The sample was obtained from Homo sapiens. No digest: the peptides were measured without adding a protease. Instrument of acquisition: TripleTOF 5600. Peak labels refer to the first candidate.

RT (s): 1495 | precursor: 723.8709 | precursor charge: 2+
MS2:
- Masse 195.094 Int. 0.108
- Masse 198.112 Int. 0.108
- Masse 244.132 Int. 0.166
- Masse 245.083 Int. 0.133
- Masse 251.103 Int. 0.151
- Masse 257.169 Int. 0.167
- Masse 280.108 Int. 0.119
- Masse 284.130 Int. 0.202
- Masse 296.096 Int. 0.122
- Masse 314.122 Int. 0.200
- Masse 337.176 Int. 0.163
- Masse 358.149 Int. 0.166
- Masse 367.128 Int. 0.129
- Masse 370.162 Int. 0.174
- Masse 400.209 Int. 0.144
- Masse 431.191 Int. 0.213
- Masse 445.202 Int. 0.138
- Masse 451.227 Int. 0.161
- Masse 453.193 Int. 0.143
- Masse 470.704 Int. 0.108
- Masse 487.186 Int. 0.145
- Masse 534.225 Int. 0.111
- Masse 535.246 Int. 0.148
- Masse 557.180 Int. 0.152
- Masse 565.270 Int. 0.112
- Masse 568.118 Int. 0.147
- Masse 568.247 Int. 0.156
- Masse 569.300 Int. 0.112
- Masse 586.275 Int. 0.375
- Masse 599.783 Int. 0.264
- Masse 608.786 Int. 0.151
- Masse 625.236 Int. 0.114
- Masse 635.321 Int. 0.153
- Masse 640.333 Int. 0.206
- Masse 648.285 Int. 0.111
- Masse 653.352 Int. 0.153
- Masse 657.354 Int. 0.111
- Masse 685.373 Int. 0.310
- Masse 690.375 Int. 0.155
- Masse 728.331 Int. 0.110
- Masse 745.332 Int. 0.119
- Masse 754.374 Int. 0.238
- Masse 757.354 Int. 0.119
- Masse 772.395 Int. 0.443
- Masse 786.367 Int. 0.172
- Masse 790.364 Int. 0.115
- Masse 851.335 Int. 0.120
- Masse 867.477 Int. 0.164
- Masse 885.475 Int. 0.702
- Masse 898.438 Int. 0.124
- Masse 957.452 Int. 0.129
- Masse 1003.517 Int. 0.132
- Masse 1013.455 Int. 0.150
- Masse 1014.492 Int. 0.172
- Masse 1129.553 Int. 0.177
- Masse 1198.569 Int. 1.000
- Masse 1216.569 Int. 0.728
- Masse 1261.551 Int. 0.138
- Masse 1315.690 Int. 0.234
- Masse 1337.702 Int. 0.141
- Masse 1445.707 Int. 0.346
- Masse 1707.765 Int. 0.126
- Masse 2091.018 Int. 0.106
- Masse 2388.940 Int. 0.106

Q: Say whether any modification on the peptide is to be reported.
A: No, nothing to report.

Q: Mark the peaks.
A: 244.13: b2 | 284.13: b3-NH3 | 400.21: b4 | 445.20: internal SIED | 565.27: b11(2+) | 586.28: b6 | 599.78: b12-H2O(2+) | 608.79: b12(2+) | 657.35: y6-H2O | 685.37: b7 | 754.37: b8-H2O | 772.40: b8 | 867.48: b9-H2O | 885.48: b9 | 1014.49: b10 | 1129.55: b11 | 1198.57: b12-H2O | 1216.57: b12 | 1315.69: b13

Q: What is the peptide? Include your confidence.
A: KDGVADVSIEDSVI
Confidence in the match: 99%